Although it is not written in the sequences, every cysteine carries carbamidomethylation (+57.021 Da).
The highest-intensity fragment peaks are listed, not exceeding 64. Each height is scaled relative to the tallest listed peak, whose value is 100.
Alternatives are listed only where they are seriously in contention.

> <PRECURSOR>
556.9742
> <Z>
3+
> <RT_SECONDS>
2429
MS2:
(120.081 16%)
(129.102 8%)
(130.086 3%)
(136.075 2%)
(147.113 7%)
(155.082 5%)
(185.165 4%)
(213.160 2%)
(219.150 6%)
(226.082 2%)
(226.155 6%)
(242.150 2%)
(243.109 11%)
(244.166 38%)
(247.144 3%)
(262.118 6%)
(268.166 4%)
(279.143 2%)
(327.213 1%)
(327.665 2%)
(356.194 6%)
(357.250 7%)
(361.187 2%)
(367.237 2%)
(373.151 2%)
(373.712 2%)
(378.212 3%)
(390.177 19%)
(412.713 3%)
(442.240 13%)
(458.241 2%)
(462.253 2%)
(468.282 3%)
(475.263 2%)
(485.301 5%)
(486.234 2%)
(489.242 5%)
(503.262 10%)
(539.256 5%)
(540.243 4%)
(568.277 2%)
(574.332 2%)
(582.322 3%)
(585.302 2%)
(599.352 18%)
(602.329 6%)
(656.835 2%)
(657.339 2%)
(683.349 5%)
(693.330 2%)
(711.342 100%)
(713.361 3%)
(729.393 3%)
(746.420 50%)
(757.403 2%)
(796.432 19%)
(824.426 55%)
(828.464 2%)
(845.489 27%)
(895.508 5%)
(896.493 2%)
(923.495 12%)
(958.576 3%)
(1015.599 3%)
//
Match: RAVDDPGLVFNQLPK
Match confidence: 0.99
Molecular formula: C75H121N21O22
Calculated mass: 1667.8995 Da
Explained intensity: 92%
Peaks accounted for:
120.081	imm. F
129.102	y1-H2O
130.086	y1-NH3
147.113	y1
155.082	internal-PG
185.165	internal-LV-CO
213.160	internal-LV
219.150	internal-VF-CO
226.155	y2-H2O
242.150	internal-QL
243.109	internal-NQ
244.166	y2
247.144	internal-VF
262.118	internal-FN
268.166	internal-PGL
327.213	b3
327.665	b6(2+)
356.194	internal-NQL
357.250	y3
361.187	internal-VFN
367.237	internal-PGLV
373.712	y6(2+)
390.177	internal-FNQ
412.713	b8(2+)
442.240	b4
462.253	b9(2+)
468.282	y4-NH3
485.301	y4
503.262	internal-FNQL
539.256	b5-H2O
540.243	b5-NH3
582.322	y5-NH3
599.352	y5
656.835	b12(2+)
657.339	b12(2+) M+1
683.349	a7
693.330	b7-H2O
711.342	b7
729.393	y6-NH3
746.420	y6
796.432	a8
824.426	b8
828.464	y7-NH3
845.489	y7
923.495	b9
958.576	y8
1015.599	y9

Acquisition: The sample: run type: standard. Dissociation method: HCD. Material: synthetic peptides.